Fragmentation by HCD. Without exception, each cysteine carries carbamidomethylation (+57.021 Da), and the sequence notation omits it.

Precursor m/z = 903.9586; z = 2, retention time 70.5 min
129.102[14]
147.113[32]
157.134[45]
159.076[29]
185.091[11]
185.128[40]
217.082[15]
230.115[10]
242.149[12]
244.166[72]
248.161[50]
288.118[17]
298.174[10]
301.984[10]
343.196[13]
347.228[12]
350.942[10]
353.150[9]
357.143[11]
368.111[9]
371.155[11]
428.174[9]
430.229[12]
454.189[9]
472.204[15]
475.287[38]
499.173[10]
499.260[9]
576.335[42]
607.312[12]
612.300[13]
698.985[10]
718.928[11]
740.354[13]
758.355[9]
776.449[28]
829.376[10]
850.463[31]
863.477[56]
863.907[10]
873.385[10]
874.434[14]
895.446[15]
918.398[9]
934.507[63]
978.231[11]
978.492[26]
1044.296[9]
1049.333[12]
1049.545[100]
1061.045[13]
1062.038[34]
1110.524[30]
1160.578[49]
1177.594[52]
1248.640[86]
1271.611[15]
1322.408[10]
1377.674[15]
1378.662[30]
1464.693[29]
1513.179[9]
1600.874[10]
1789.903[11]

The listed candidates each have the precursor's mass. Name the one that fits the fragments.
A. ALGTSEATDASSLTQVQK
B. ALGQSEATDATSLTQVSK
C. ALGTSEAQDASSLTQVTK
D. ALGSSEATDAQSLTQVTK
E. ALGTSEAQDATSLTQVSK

C
Matches among the b and y ions: 9 for A, 8 for B, 19 for C, 8 for D and 14 for E.

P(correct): 0.99
Fragment ions:
m/z 129.10: y1-H2O
m/z 147.11: y1
m/z 157.13: a2
m/z 159.08: int GT
m/z 185.13: b2
m/z 217.08: int SE
m/z 230.12: int TQ
m/z 242.15: b3
m/z 248.16: y2
m/z 288.12: int SEA
m/z 343.20: b4
m/z 347.23: y3
m/z 430.23: b5
m/z 475.29: y4
m/z 576.34: y5
m/z 612.30: b7-H2O
m/z 740.35: b8-H2O
m/z 758.36: b8
m/z 776.45: y7
m/z 863.48: y8
m/z 873.39: b9
m/z 895.45: precursor-NH3++
m/z 934.51: y9
m/z 1049.55: y10
m/z 1160.58: y11-NH3
m/z 1177.59: y11
m/z 1248.64: y12
m/z 1377.67: y13
m/z 1464.69: y14